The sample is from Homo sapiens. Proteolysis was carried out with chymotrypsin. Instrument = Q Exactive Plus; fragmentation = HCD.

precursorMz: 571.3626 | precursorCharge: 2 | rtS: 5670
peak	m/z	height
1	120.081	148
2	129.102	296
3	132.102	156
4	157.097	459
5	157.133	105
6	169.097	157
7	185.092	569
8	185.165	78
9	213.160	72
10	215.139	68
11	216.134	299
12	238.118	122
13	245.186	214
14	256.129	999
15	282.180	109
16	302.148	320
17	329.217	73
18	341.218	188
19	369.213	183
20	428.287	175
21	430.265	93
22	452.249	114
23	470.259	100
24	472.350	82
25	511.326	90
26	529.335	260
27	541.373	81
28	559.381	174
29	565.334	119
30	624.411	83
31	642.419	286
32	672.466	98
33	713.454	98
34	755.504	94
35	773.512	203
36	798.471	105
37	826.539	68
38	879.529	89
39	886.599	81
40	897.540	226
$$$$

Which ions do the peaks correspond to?
132.10 y_1, 157.10 a_2, 169.10 PA internal, 185.09 b_2, 185.17 VL-CO internal, 213.16 VL internal, 215.14 LT internal, 216.13 SK internal, 238.12 b_3-H2O, 245.19 y_2, 256.13 b_3, 282.18 PAL internal, 329.22 ISK internal, 341.22 a_4, 369.21 b_4, 428.29 ISKV internal, 430.27 TISK internal, 452.25 b_5-H2O, 470.26 b_5, 472.35 y_4, 541.37 y_5-H2O, 559.38 y_5, 565.33 b_6-H2O, 672.47 y_6, 755.50 y_7-H2O, 773.51 y_7, 798.47 b_8, 879.53 b_9-H2O, 886.60 y_8, 897.54 b_9

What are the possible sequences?
  SPALTISKVLL 99%

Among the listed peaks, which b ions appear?
b2, b3, b4, b5, b8 and b9.

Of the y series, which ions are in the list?
y1, y2, y4, y5, y6, y7 and y8.

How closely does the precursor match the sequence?
m/z (calc) = 571.3632; error = -1.0 ppm.

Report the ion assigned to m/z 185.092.
m/z 185.092 is b_2: the first 2 residues (SP), charge 1+.